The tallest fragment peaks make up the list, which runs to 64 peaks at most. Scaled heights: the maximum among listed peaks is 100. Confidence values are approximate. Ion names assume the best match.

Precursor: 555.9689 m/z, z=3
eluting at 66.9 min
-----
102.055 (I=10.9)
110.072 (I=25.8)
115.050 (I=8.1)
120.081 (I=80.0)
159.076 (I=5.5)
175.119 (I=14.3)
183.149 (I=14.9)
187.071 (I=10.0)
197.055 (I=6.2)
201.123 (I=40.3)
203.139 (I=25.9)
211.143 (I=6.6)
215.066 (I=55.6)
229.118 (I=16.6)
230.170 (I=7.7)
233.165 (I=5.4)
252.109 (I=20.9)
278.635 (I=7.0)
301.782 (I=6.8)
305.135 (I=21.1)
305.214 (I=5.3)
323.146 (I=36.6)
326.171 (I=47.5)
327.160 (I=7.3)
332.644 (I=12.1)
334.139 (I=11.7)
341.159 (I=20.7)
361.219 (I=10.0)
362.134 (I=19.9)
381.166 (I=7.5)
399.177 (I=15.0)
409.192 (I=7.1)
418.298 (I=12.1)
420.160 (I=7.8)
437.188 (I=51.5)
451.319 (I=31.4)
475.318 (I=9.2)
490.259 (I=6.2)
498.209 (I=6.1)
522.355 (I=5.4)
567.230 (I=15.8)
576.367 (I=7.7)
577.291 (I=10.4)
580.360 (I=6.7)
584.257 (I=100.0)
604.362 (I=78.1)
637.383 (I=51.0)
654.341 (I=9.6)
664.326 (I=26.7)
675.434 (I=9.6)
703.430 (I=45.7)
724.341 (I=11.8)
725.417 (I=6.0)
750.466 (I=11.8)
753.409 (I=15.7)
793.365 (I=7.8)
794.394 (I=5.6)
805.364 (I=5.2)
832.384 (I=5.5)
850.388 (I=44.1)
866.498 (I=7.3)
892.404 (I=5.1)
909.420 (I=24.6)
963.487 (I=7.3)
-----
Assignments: {"102.055": "Imm-E", "175.119": "y1", "305.214": "cleaved tag", "361.219": "y3", "418.298": "b1", "475.318": "b2", "490.259": "y4", "576.367": "a3", "577.291": "y5", "604.362": "b3", "664.326": "y6", "675.434": "a4", "703.430": "b4", "793.365": "y7", "832.384": "y8-H2O", "850.388": "y8"}
Leading candidate: [TMTpro]-LGEVLGESSESVR - very strong, 99%
Calculated monoisotopic mass: 1664.8906 Da
Matched intensity: 25%
Order taken from the database: S11-V12

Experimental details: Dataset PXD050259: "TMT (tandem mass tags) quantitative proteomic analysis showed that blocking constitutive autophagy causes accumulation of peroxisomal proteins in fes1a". Source species: Arabidopsis thaliana. Recorded for this sample: material: seedlings; medium: MS solid medium. Peptides were generated by digestion with trypsin. Measured on Q Exactive HF (HCD).